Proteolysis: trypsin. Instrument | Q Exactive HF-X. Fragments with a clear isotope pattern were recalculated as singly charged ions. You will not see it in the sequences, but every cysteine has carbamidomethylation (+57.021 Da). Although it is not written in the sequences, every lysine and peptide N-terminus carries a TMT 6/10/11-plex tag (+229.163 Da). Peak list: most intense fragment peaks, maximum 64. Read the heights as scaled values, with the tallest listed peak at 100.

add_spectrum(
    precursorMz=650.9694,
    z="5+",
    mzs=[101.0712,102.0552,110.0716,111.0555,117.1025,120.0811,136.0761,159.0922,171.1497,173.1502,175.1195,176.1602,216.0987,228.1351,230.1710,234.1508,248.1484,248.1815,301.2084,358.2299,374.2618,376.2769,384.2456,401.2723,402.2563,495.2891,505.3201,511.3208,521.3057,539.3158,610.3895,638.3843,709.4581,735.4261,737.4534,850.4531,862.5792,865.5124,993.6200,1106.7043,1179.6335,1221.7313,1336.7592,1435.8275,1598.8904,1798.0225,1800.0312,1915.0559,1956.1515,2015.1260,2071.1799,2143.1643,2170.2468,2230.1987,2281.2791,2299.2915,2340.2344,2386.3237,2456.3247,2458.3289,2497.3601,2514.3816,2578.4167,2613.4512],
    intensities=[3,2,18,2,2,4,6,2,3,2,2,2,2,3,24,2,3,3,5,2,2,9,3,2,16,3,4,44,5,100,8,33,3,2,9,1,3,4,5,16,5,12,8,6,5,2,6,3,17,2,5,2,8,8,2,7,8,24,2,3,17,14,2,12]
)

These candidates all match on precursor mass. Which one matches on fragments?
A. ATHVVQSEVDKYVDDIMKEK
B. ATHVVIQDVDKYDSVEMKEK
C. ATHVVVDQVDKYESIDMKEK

Best fit: A

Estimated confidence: near certain, 99%
Fragment matches: y1 (376.2769) | y2 (505.3201) | y3 (862.5792) | y4 (993.6200) | y5 (1106.7043) | y6 (1221.7313) | y7 (1336.7592) | y8 (1435.8275) | y9 (1598.8904) | y10 (1956.1515) | y11 (2071.1799) | y12 (2170.2468) | y13 (2299.2915) | y14 (2386.3237) | y15 (2514.3816) | y16 (2613.4512) | b1 (301.2084) | b2 (402.2563) | b3 (539.3158) | b4 (638.3843) | b5 (737.4534) | b6 (865.5124) | y13-H2O (2281.2791) | y15-NH3 (2497.3601) | b2-H2O (384.2456) | b3-H2O (521.3057) | a2 (374.2618) | a3 (511.3208) | a4 (610.3895) | a5 (709.4581) | internal QS (216.0987) | internal VQ (228.1351) | internal VDKY (735.4261) | immonium Q (101.0712) | immonium E (102.0552) | immonium H (110.0716) | immonium Y (136.0761) | cleaved tag (230.1710)